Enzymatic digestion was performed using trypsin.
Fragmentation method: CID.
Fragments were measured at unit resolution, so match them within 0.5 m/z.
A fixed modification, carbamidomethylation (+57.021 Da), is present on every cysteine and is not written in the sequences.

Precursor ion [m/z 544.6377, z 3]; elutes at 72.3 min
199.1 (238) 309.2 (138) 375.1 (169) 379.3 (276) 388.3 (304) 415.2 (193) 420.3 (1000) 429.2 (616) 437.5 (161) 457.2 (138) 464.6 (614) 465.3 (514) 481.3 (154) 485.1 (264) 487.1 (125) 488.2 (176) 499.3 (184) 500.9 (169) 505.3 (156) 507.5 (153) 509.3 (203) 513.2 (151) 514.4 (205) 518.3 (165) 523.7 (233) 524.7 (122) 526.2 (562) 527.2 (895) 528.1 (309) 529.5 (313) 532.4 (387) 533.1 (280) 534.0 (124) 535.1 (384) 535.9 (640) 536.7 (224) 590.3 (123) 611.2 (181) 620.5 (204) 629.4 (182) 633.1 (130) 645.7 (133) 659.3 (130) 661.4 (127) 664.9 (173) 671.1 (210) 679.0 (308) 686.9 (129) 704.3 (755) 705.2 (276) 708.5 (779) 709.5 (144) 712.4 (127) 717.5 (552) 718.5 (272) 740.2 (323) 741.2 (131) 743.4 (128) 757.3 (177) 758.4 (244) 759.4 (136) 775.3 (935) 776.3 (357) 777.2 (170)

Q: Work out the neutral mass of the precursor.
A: Subtract 1.00728 from the m/z and multiply the result by 3: 1630.891 Da.

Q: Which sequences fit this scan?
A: VVLVMESVADTLVEK 0.99

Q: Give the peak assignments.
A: {"420.3": "b8-H2O++", "775.3": "y7", "704.3": "y6", "429.2": "b8++", "464.6": "b9++", "717.5": "y13++", "776.3": "y7 iso1", "679.0": "b13++", "388.3": "y7++", "705.2": "y6 iso1", "758.4": "b7", "199.1": "b2", "629.4": "b12++", "611.2": "y11++", "488.2": "y4", "375.1": "y3", "481.3": "y9++", "759.4": "b7 iso1", "743.4": "b14++"}

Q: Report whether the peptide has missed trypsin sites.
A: No missed sites.

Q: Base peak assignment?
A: Ion b8-H2O++ is the peak at m/z 420.3: the first 8 residues (VVLVMESV), charge 2+ after loss of water.